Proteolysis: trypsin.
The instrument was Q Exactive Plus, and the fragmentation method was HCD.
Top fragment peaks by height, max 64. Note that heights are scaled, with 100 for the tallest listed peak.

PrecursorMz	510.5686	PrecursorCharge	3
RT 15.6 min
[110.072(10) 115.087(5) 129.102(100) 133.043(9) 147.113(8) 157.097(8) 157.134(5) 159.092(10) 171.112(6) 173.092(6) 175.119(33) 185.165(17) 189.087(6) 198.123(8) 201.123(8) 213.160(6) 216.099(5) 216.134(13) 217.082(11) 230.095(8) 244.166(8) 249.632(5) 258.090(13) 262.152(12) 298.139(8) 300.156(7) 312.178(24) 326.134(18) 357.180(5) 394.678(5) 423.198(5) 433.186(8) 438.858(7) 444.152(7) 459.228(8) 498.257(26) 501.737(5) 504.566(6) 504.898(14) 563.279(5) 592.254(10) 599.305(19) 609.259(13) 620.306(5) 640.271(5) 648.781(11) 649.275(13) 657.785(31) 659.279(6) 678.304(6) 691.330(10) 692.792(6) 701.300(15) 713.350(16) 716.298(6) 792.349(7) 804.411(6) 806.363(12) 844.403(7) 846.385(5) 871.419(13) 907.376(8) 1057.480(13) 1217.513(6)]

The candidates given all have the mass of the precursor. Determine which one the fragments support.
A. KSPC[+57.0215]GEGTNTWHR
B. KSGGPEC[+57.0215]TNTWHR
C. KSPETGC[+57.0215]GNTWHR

(A)

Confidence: near certain
Fragment annotation: {"110.07": "Imm-H", "133.04": "Imm-C(cam)", "157.10": "b3²⁺", "159.09": "Imm-W", "175.12": "y1", "198.12": "b2-H2O", "216.10": "internal TN", "216.13": "b2", "230.10": "internal PC[+57.0215]-CO", "249.63": "y3²⁺", "258.09": "internal PC[+57.0215]", "300.16": "y4²⁺", "312.18": "y2", "357.18": "y5²⁺", "438.86": "y11³⁺", "444.15": "internal PC[+57.0215]GE", "498.26": "y3", "504.57": "prec-H2O³⁺", "504.90": "prec-NH3³⁺", "599.31": "y4", "609.26": "y10²⁺", "648.78": "y11-H2O²⁺", "649.28": "y11-NH3²⁺", "657.79": "y11²⁺", "659.28": "b6", "692.79": "y12-NH3²⁺", "701.30": "y12²⁺", "713.35": "y5", "716.30": "b7", "871.42": "y7", "1057.48": "y9", "1217.51": "y10"}